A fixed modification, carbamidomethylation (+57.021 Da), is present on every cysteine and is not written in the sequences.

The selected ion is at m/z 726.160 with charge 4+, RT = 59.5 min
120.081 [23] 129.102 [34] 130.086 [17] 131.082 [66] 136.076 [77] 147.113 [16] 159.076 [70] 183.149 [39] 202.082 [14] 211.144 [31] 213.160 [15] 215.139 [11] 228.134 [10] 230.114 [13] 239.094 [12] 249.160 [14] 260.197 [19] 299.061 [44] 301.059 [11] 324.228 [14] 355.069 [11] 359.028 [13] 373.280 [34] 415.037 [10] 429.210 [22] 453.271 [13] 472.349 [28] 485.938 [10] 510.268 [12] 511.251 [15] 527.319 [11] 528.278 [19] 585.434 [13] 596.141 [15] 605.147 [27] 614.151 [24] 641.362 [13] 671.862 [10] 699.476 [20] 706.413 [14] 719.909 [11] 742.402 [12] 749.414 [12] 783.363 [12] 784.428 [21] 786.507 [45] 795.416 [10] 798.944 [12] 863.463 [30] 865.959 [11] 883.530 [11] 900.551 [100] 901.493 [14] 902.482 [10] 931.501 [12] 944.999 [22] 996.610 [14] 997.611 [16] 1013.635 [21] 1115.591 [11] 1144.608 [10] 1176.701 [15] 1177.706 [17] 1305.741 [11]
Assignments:
y1 +K	147.113
y2 +L	260.197
y3 +L	373.280
y4 +V	472.349
y5 +I	585.434
y6 +N	699.476
y7 +S	786.507
y8 +N	900.551
y9 +L	1013.635
y10 +Y	1176.701
y11 +E	1305.741
y20²⁺	1177.706
b2 +SA	159.076
b3 +A	230.114
b9	902.482
b11 +NK	1144.608
b14²⁺ +EPI	742.402
b15²⁺ +I	798.944
b16²⁺ +E	863.463
b17²⁺ +Y	944.999
y1-H2O	129.102
y1-NH3	130.086
y8-NH3	883.530
y9-NH3	996.610
a2	131.082
int. PI-CO	183.149
int. NS	202.082
int. PI	211.144
int. IV	213.160
int. TI	215.139
int. LN	228.134
int. PII	324.228
int. LNSN	429.210
int. EPII	453.271
Imm-Y	136.076
y9-NH3 13C	997.611
Ranking:
#1 SAAGCTIKLNKEPIIEYLNSNIVLLK | 99%
Modified residues: only the fixed ones; Explained intensity: 69%; Bonds covered: 17 of 25; Protein: Aconitate hydratase B (acnB, P36683); Taxon: Escherichia coli; Order taken from the database: S1-A2, G4-T6, I7-L9, N10-K11, E12-I14

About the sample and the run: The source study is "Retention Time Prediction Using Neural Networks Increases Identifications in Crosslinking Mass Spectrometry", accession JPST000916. Material from Escherichia coli was analysed. Experimental condition: material: Fanconi anaemia monoubiquitin ligase complex; extract: SCX fractionation; fraction: SCX 25 to 28. The proteins had been digested by trypsin. Note that the instrument was Q Exactive.